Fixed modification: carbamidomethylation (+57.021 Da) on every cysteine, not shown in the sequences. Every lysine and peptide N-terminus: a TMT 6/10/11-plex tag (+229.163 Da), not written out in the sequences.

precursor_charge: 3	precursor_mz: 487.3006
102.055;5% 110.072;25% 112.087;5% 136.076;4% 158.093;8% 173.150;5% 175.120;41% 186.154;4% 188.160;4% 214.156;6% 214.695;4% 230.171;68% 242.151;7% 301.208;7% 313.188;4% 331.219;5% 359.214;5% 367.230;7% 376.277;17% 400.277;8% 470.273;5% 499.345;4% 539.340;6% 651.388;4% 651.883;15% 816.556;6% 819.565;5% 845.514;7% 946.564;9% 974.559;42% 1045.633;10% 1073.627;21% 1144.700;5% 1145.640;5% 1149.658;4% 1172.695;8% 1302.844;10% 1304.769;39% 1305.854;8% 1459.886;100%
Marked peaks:
Imm-E: 102.055
Imm-R-NH3: 112.087
y_1-NH3: 158.093
y_1: 175.120
tag ion: 230.171
a_1: 331.219
b_1: 359.214
b_3: 845.514
a_4: 946.564
b_4: 974.559
a_5: 1045.633
b_5: 1073.627
a_6: 1144.700
b_6: 1172.695
p: 1459.886
Rank 1: EKEEVVLR (0.99)
Theoretical neutral mass: 1458.8812 Da; Error: -0.8 ppm; Explained intensity: 61%; Backbone bonds with an ion: 6 of 7; Protein: Pericentrin (PCNT, O95613); Residues: 313-320

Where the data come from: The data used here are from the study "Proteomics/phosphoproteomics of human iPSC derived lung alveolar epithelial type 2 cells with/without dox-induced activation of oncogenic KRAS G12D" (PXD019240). The sample was sourced from Homo sapiens. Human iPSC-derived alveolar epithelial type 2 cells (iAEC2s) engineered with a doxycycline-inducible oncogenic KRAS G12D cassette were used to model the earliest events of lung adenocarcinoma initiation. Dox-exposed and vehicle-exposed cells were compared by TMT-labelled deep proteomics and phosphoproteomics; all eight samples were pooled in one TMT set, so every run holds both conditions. Experimental condition: strain: iPSC line with NKX2-1 GFP and SFTPC tdTomato reporters; material: iPSC-derived alveolar epithelial type 2 cells; genotype: doxycycline-inducible KRAS G12D in AAVS1; extract: whole proteome; tmt mix: doxycycline vs vehicle. Digestion protease: trypsin. Run on Q Exactive HF-X. Fragments with a clear isotope pattern were recalculated as singly charged ions.